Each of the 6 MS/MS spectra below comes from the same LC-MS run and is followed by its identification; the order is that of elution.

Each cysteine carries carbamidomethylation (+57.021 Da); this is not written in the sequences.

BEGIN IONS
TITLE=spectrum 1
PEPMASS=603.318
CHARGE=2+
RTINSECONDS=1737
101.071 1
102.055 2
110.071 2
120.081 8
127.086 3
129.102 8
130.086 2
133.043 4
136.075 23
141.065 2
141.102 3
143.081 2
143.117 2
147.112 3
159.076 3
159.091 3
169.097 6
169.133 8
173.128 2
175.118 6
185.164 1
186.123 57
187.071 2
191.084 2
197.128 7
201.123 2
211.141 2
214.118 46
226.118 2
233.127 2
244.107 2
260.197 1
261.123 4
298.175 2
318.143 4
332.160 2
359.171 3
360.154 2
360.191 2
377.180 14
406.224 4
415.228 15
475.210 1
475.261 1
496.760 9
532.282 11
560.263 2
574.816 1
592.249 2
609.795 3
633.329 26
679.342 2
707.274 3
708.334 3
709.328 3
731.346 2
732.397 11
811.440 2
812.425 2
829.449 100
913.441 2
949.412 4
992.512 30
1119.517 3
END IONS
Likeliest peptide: NVYPVTGSGVGR 0.99
Fragment annotation: imm(Y) = 136.08 | int. TG-H2O = 141.07 | int. TG = 159.08 | int. PV-CO = 169.13 | int. VT-CO = 173.13 | y1 = 175.12 | a2 = 186.12 | int. PV = 197.13 | int. VT = 201.12 | b2 = 214.12 | int. YP-CO = 233.13 | int. YP = 261.12 | int. PVT = 298.18 | b3-H2O = 359.17 | b3-NH3 = 360.15 | int. VYP = 360.19 | b3 = 377.18 | y9-H2O++ = 406.22 | y9++ = 415.23 | y5 = 475.26 | y10++ = 496.76 | y6 = 532.28 | y7 = 633.33 | y8 = 732.40 | y9-H2O = 811.44 | y9-NH3 = 812.43 | y9 = 829.45 | y10 = 992.51

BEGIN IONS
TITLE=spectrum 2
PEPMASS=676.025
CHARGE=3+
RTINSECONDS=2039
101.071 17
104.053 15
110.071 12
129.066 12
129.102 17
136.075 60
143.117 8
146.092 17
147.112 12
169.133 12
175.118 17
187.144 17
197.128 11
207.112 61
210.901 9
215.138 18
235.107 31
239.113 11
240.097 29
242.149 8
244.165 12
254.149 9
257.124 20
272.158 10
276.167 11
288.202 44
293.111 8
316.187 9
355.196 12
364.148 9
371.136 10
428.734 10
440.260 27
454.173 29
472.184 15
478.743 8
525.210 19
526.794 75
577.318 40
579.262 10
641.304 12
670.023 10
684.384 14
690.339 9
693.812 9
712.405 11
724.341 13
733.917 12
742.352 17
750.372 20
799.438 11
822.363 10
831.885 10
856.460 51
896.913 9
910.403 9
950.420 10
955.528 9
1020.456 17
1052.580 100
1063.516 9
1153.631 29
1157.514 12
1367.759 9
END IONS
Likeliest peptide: QQMTAVTITPVGSSGKPAPR 0.90
Fragment annotation: a1 = 101.07 | imm(M) = 104.05 | int. PV-CO = 169.13 | y1 = 175.12 | int. TI-CO = 187.14 | int. PV = 197.13 | int. TI = 215.14 | b2-H2O = 239.11 | b2-NH3 = 240.10 | int. PVG = 254.15 | b2 = 257.12 | int. TAV = 272.16 | y5-NH3++ = 276.17 | int. TIT = 316.19 | int. TPVG = 355.20 | b3-NH3 = 371.14 | y9++ = 428.73 | y4 = 440.26 | b4-NH3 = 472.18 | y11++ = 526.79 | y12++ = 577.32 | b6-H2O = 641.30 | parent-H2O+++ = 670.02 | y14++ = 684.38 | y7 = 712.41 | y15++ = 733.92 | b7-H2O = 742.35 | y8 = 799.44 | y9 = 856.46 | y10 = 955.53 | y11 = 1052.58 | y12 = 1153.63 | y14 = 1367.76

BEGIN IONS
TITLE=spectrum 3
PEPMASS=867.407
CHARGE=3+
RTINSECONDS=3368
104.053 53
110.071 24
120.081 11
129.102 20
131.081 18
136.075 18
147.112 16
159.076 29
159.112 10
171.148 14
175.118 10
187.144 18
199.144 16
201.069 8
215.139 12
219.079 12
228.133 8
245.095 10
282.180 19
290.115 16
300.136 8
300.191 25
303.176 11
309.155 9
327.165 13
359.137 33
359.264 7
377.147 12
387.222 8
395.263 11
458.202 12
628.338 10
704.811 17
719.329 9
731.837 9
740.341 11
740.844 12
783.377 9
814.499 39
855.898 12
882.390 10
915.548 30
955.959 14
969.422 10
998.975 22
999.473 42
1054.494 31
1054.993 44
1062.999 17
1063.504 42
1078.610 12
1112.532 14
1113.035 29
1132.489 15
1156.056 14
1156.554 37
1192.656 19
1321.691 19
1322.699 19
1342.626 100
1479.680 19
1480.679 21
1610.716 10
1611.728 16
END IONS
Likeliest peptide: SAMSVQSSLVMHPIYSYGTEEQR 0.99
Fragment annotation: imm(M) = 104.05 | imm(H) = 110.07 | a2 = 131.08 | imm(Y) = 136.08 | b2 = 159.08 | y1 = 175.12 | int. MS-H2O = 201.07 | int. MS = 219.08 | int. VQ = 228.13 | int. SLV-H2O = 282.18 | b3 = 290.12 | int. SLV = 300.19 | y2 = 303.18 | b4-H2O = 359.14 | b4 = 377.15 | int. SSLV = 387.22 | b5-H2O = 458.20 | y6 = 719.33 | y12-NH3++ = 731.84 | y12++ = 740.34 | y12++ M+1 = 740.84 | y7 = 882.39 | y8 = 969.42 | y17++ = 998.98 | y17++ M+1 = 999.47 | y18-NH3++ = 1054.49 | y18-NH3++ M+1 = 1054.99 | y18++ = 1063.00 | y19++ = 1112.53 | y19++ M+1 = 1113.04 | y9 = 1132.49 | y20++ = 1156.06 | y11 = 1342.63 | y12 = 1479.68 | y12 M+1 = 1480.68 | y13 = 1610.72 | y13 M+1 = 1611.73

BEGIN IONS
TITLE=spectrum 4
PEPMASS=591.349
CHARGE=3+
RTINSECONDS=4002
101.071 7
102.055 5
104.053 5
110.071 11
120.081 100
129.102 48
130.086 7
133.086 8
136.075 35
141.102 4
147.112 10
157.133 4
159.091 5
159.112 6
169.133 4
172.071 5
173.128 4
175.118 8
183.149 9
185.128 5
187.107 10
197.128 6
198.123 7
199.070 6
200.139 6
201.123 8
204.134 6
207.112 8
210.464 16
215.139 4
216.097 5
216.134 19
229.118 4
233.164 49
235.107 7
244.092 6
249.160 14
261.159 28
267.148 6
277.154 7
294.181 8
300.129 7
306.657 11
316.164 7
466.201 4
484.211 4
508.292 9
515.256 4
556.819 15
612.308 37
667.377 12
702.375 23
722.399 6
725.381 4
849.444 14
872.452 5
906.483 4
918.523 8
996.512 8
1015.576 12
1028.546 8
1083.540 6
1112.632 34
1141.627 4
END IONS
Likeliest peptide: IFLASKPPPVIESVFK 0.99
Fragment annotation: imm(E) = 102.06 | imm(F) = 120.08 | y1-H2O = 129.10 | y1-NH3 = 130.09 | y1 = 147.11 | y3++ = 197.13 | a2 = 233.16 | b2 = 261.16 | y2-NH3 = 277.15 | y2 = 294.18 | y9++ = 508.29 | y10++ = 556.82 | y6 = 722.40 | y8 = 918.52 | y9 = 1015.58 | y10 = 1112.63

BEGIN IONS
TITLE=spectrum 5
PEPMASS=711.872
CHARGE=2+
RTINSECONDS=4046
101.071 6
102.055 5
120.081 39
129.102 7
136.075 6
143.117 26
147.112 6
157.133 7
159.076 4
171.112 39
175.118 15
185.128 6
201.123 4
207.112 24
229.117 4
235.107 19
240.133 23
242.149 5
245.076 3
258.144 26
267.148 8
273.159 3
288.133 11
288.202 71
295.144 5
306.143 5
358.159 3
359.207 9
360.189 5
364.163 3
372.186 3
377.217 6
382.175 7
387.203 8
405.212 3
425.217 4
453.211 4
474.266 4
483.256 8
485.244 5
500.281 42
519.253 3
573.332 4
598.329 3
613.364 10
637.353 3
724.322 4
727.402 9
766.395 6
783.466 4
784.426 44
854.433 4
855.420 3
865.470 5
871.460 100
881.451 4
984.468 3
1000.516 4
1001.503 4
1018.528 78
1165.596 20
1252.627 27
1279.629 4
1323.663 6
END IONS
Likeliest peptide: VASFFSGNLPDLR 0.99
Fragment annotation: imm(F) = 120.08 | a2 = 143.12 | int. AS = 159.08 | b2 = 171.11 | y1 = 175.12 | int. DL-CO = 201.12 | int. SF-CO = 207.11 | int. DL = 229.12 | int. SF = 235.11 | b3-H2O = 240.13 | b3 = 258.14 | int. FF-CO = 267.15 | int. ASF-H2O = 288.13 | y2 = 288.20 | int. FF = 295.14 | int. ASF = 306.14 | int. SFF-H2O = 364.16 | int. SGNL = 372.19 | a4 = 377.22 | int. SFF = 382.18 | b4-H2O = 387.20 | b4 = 405.21 | int. ASFF = 453.21 | y4-NH3 = 483.26 | y4 = 500.28 | y5 = 613.36 | y6 = 727.40 | y7 = 784.43 | y8-NH3 = 854.43 | y8 = 871.46 | y9-H2O = 1000.52 | y9-NH3 = 1001.50 | y9 = 1018.53 | y10 = 1165.60 | y11 = 1252.63 | y12 = 1323.66

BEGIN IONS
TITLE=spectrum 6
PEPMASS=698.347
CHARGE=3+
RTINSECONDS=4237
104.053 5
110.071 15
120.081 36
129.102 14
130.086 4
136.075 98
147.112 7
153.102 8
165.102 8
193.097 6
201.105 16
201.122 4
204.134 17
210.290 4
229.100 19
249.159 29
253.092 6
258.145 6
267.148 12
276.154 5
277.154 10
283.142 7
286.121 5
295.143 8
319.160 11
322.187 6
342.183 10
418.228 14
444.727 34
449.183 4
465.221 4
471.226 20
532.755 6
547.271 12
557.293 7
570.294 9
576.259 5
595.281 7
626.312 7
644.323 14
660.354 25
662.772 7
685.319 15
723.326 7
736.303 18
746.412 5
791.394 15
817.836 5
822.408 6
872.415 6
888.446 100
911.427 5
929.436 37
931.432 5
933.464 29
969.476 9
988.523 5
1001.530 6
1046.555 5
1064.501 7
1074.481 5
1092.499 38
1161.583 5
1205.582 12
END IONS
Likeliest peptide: KEEGLSPMGYLPMLEVDGK 0.99
Fragment annotation: imm(M) = 104.05 | y1-H2O = 129.10 | y1-NH3 = 130.09 | imm(Y) = 136.08 | y1 = 147.11 | y4-NH3++ = 201.11 | int. LS = 201.12 | y2 = 204.13 | int. PM = 229.10 | int. YL-CO = 249.16 | b2 = 258.15 | int. YL = 277.15 | int. PMG = 286.12 | y3 = 319.16 | int. LPM = 342.18 | y4 = 418.23 | y8++ = 444.73 | int. PMGY = 449.18 | b9++ = 465.22 | int. PMLE = 471.23 | y5 = 547.27 | b5 = 557.29 | int. PMLEV = 570.29 | b6-H2O = 626.31 | b6 = 644.32 | y6 = 660.35 | int. PMLEVD = 685.32 | y7 = 791.39 | b8 = 872.42 | y8 = 888.45 | b9-H2O = 911.43 | b9 = 929.44 | y9 = 1001.53 | a10 = 1064.50 | b10-H2O = 1074.48 | b10 = 1092.50 | b11 = 1205.58

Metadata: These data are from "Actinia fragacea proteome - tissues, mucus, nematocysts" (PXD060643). The biological material was derived from Actinia fragacea. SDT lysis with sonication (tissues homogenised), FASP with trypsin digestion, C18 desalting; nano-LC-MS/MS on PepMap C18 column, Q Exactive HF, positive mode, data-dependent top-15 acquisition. The sample: material: nematocysts; extract: SDT buffer protein extract, trypsin digest. Proteins were cut into peptides with trypsin. Mass spectrometer: Q Exactive HF.